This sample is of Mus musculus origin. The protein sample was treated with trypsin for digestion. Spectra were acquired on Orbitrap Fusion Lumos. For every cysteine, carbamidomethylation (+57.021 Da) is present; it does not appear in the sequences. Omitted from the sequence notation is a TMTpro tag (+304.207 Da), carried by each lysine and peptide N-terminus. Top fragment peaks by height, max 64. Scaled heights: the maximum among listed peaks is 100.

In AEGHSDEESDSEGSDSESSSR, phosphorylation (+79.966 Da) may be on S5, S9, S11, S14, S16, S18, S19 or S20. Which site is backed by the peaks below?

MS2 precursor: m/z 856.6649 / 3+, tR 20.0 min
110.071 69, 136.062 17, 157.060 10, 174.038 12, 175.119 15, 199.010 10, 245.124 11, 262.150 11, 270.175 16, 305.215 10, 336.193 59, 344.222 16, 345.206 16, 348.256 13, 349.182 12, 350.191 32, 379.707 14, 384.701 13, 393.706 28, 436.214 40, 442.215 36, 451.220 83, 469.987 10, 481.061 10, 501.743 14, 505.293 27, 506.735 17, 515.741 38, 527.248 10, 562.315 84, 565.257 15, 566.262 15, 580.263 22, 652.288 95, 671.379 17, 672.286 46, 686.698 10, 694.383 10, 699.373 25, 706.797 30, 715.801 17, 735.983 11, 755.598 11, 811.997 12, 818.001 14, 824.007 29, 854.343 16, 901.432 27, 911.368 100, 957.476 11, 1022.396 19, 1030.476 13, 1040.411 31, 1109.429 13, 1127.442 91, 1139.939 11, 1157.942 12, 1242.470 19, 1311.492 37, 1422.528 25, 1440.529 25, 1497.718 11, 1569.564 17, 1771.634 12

The modification is assigned to S9: AEGHSDEES[+79.9663]DSEGSDSESSSR. Looking at y_11 at 1127.442 and y_12 at 1242.470, the match is with S9, not with S11. Localization to S9 is in line with b_5++ at 393.706, b_6++ at 451.220 and b_7++ at 515.741; localization to S5 is not. The observation of y_9 at 911.368, y_10 at 1040.411 and y_11 at 1127.442 is consistent with S9 and inconsistent with S14.

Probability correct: 99%
Fragment ions: 175.119 (y_1), 262.150 (y_2), 349.182 (y_3), 436.214 (y_4), 565.257 (y_5), 652.288 (y_6), 854.343 (y_8), 911.368 (y_9), 1040.411 (y_10), 1127.442 (y_11), 1242.470 (y_12), 505.293 (b_2), 562.315 (b_3), 699.373 (b_4), 350.191 (b_4++), 393.706 (b_5++), 901.432 (b_6), 451.220 (b_6++), 1030.476 (b_7), 515.741 (b_7++), 580.263 (b_8++), 245.124 (y_2-NH3), 1022.396 (y_10-H2O), 1109.429 (y_11-H2O), 1311.492 (y_13-H3PO4), 1440.529 (y_14-H3PO4), 1569.564 (y_15-H3PO4), 1771.634 (y_17-H3PO4), 384.701 (b_5-H2O++), 442.215 (b_6-H2O++), 506.735 (b_7-H2O++), 672.286 (b_10-H3PO4++), 715.801 (b_11-H3PO4++), 348.256 (a_1), 671.379 (a_4), 824.007 (parent-H3PO4+++), 110.071 (H immonium), 305.215 (whole tag)